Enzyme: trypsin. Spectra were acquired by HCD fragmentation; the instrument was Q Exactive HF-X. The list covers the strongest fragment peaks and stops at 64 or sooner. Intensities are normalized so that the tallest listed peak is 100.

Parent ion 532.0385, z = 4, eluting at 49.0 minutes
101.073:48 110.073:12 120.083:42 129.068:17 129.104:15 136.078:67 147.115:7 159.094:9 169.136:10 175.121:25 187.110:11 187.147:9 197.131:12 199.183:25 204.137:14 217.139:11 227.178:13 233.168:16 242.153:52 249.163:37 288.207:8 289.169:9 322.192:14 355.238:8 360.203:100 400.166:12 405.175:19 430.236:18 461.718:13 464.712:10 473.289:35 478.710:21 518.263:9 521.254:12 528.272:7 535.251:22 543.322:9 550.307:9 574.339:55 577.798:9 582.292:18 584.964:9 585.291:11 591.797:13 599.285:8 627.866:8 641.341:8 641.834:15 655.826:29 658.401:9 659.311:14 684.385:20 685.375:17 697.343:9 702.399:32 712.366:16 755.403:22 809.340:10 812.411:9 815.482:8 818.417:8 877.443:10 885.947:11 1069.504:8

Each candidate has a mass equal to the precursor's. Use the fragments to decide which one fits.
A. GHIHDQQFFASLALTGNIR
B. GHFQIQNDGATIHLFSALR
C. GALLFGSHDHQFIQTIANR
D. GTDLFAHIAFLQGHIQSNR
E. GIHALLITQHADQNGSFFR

Select C (GALLFGSHDHQFIQTIANR). Matched fragment ions of the b and y series: 2 for A, 2 for B, 15 for C, 1 for D and 2 for E.

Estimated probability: 99%
Labelled peaks: 101.073 [a2] | 110.073 [H immonium] | 120.083 [F immonium] | 129.068 [b2] | 175.121 [y1] | 199.183 [internal LL-CO] | 227.178 [internal LL] | 242.153 [b3] | 289.169 [y2] | 355.238 [b4] | 360.203 [y3] | 473.289 [y4] | 518.263 [b10++] | 574.339 [y5] | 582.292 [b11++] | 655.826 [b12++] | 684.385 [y6-H2O] | 685.375 [y6-NH3] | 702.399 [y6] | 712.366 [b13++] | 812.411 [y14++] | 815.482 [y7] | 818.417 [b15-NH3++] | 877.443 [y15-NH3++] | 885.947 [y15++]